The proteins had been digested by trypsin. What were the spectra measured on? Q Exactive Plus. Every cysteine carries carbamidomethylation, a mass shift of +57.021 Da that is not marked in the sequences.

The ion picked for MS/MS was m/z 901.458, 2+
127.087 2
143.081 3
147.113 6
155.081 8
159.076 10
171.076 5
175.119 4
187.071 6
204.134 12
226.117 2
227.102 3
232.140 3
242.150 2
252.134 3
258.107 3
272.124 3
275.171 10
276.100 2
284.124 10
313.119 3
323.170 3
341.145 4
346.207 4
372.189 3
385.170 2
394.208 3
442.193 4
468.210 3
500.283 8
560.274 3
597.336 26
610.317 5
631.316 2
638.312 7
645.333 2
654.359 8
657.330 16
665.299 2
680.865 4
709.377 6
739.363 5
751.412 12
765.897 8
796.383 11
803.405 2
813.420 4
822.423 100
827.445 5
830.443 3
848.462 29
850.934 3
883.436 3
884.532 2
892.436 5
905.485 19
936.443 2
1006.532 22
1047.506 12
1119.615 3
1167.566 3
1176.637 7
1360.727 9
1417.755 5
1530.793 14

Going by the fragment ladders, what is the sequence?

Precursor neutral mass is 1800.901 Da (m/z 901.458, charge state 2+).

y ladder, read from the C-terminal end, beginning with water plus a proton (19.018):
y1 147.113: +128.095 = K
y2 204.134: +57.021 = G
y3 275.171: +71.037 = A
y4 346.207: +71.036 = A
y6 500.283: +154.076 = a gap, perhaps G + P
y7 597.336: +97.053 = P
y8 654.359: +57.023 = G
y9 751.412: +97.053 = P
y10 848.462: +97.050 = P
y11 905.485: +57.023 = G
y12 1006.532: +101.047 = T
y13 1119.615: +113.083 = L/I
y14 1176.637: +57.022 = G
y16 1360.727: +184.090 = a gap, perhaps P + S
y17 1417.755: +57.028 = G
y18 1530.793: +113.038 = P(+15.99)
Mass difference, last y ion to MH+: 271.12 = a gap, perhaps D + R

In the b series, reading runs from the N-terminus and begins at a proton (1.007):
b2 159.076: +158.069 = a gap, perhaps A + S, or G + T
b3 272.124: +113.048 = P(+15.99)
b4 385.170: +113.046 = P(+15.99)
b5 442.193: +57.023 = G
b(n) 796.383: +354.190 = an unresolved gap

Reading, N- to C-terminus: [gap 158.069]P[Oxidation]P[Oxidation]G[gap 184.090]GLTGPPGP[gap 154.076]AAGK (unresolved stretches are given as masses). I and L are not distinguished.

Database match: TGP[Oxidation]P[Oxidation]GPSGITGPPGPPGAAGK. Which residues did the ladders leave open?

158.069 = TG (calculated 158.069)
184.090 = PS (calculated 184.085)
154.076 = PG (calculated 154.074)
Its calculated mass is 1800.901 Da, and the precursor gives 1800.901.

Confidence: 0.90
Matched peaks:
147.113	y1
204.134	y2
275.171	y3
346.207	y4
500.283	y6
597.336	y7
654.359	y8
751.412	y9
848.462	y10
905.485	y11
1006.532	y12
1119.615	y13
1176.637	y14
1360.727	y16
680.865	y16++
1417.755	y17
709.377	y17++
1530.793	y18
765.897	y18++
822.423	y19++
850.934	y20++
159.076	b2
272.124	b3
385.170	b4
442.193	b5
796.383	b9
813.420	y19-H2O++
936.443	b11-H2O
127.087	internal GP-CO
143.081	internal AA
155.081	internal GP
171.076	internal GP[Oxidation]
226.117	internal PGA
227.102	internal P[Oxidation]P[Oxidation]
252.134	internal GPP
284.124	internal GP[Oxidation]P[Oxidation]
323.170	internal PPGA
341.145	internal GP[Oxidation]P[Oxidation]G
394.208	internal PPGAA
468.210	internal P[Oxidation]P[Oxidation]GPS